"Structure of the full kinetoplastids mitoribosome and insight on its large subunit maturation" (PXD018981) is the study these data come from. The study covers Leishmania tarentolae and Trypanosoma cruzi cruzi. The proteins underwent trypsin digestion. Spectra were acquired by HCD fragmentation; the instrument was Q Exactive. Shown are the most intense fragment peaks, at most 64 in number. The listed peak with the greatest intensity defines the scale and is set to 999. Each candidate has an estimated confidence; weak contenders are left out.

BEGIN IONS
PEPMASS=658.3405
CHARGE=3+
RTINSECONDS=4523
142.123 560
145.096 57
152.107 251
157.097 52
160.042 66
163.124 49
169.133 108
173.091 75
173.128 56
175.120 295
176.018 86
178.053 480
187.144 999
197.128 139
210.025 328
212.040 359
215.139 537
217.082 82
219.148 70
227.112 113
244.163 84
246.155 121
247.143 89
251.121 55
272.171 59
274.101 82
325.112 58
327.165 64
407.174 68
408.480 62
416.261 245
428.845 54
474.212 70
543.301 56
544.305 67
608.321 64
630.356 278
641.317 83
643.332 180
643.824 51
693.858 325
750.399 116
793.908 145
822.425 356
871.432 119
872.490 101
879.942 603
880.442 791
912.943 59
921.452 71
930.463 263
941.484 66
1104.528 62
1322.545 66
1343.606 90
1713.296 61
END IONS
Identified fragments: 145.096 is int(TA-CO) | 173.091 is int(TA) | 175.120 is y1 | 187.144 is a2 | 197.128 is b2-H2O | 215.139 is b2 | 217.082 is int(TN(+0.98)) | 274.101 is int(TN(+0.98)G) | 416.261 is y3 | 543.301 is y9^2+ | 643.332 is y11^2+ | 693.858 is y12^2+ | 750.399 is y13^2+ | 793.908 is y14^2+ | 822.425 is y15^2+ | 871.432 is y16-NH3^2+ | 879.942 is y16^2+ | 880.442 is y16^2+ isotope | 921.452 is y17-H2O^2+ | 930.463 is y17^2+
Proposed peptide: LTN(+0.98)GSLTAEQAAQRDQLR 99%
Mods: deamidation on N3 | Chemical formula: C80H137N27O31 | Mass error: +1.2 ppm | Matched intensity: 56% | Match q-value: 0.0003 | Protein's organism: Leishmania tarentolae | Residues whose order the peaks leave open: A8-E9, Q10-D15, Q16-L17